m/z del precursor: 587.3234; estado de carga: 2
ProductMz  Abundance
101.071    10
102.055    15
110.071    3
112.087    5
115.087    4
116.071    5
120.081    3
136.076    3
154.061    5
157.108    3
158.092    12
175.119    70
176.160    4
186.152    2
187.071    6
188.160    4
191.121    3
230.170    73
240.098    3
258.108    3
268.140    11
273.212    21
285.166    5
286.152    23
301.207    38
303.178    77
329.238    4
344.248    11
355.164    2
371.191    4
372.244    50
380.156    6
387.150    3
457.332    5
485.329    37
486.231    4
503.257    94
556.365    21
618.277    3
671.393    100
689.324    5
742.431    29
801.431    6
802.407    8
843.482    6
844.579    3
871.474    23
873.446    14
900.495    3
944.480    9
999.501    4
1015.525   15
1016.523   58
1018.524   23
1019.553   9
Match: [TMT6plex]-AAIADAEQR, 0.99
Formula: C46[13C]4H85N14[15N]O17; Matched intensity: 80%; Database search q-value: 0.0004; Observed mass: 1172.632 Da
Interpreted peaks:
- b5, 671.393
- y4, 503.257
- y2, 303.178
- tag ion, 230.170
- y1, 175.119
- b2, 372.244
- b1, 301.207
- b3, 485.329
- b6, 742.431
- b7, 871.474
- y2-17, 286.152
- a1, 273.212
- b4, 556.365
- E immonium, 102.055
- y8, 873.446
- y1-17, 158.092
- a2, 344.248
- Q immonium, 101.071
- y7, 802.407
- int(AD), 187.071
- a7, 843.482
- R-17 immonium, 112.087
- y6, 689.324
- y2-18, 285.166
- a3, 457.332
- int(AIAD), 371.191
- y4-17, 486.231
- int(EQ-18), 240.098
- int(EQ), 258.108
- int(ADAE), 387.150
- y1-18, 157.108

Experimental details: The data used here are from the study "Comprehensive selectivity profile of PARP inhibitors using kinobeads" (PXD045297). The sample comes from Homo sapiens. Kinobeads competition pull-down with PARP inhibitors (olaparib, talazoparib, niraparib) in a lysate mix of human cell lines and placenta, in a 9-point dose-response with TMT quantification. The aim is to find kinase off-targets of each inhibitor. Recorded for this sample: material: lysate mix of HEK293, K-562, HepG2 cells and placenta; method: kinobeads pull-down, TMT labelled. Proteins were digested with trypsin.